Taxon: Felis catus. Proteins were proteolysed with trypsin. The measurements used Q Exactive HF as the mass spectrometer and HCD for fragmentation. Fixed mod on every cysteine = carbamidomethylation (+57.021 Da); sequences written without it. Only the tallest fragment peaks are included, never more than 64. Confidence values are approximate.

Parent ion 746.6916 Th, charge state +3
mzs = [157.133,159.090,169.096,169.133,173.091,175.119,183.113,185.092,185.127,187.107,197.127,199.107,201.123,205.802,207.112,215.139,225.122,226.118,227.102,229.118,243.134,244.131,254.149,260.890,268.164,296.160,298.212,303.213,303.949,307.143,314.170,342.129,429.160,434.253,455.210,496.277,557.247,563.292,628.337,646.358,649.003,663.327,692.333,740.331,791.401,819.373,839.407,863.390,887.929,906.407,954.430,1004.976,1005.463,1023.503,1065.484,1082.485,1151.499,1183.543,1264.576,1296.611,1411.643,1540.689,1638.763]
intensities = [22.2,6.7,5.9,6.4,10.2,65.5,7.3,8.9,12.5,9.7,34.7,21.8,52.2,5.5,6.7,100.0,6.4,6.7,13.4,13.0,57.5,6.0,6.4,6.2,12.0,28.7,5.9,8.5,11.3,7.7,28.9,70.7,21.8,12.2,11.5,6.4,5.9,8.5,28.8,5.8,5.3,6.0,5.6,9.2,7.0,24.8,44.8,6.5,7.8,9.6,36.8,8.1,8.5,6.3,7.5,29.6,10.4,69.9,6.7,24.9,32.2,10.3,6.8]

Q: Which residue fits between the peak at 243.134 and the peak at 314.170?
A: Taking the difference yields 71.036, in agreement with alanine (A), residue mass 71.037.

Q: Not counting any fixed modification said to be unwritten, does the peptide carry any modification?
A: Nope.

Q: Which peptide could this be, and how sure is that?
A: ELALSSPEDLTQDFEEMKR
Estimated probability: 99%

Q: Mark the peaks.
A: y1 (175.119), y2 (303.213), y3 (434.253), y4 (563.292), y5 (692.333), y6 (839.407), y7 (954.430), y8 (1082.485), y9 (1183.543), y10 (1296.611), y11 (1411.643), y12 (1540.689), y13++ (819.373), y15++ (906.407), b2 (243.134), b3 (314.170), b2-H2O (225.122), b3-H2O (296.160), b5-H2O (496.277), a2 (215.139), int(LA-CO) (157.133), int(LS-H2O) (183.113), int(SP) (185.092), int(LA) (185.127), int(PE-CO) (199.107), int(LS) (201.123), int(PE) (227.102), int(DL) (229.118), int(LAL) (298.212), int(PED) (342.129), int(SPED) (429.160), int(PEDL) (455.210)

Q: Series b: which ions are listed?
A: b2 and b3.

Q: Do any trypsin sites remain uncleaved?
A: 1: after K18.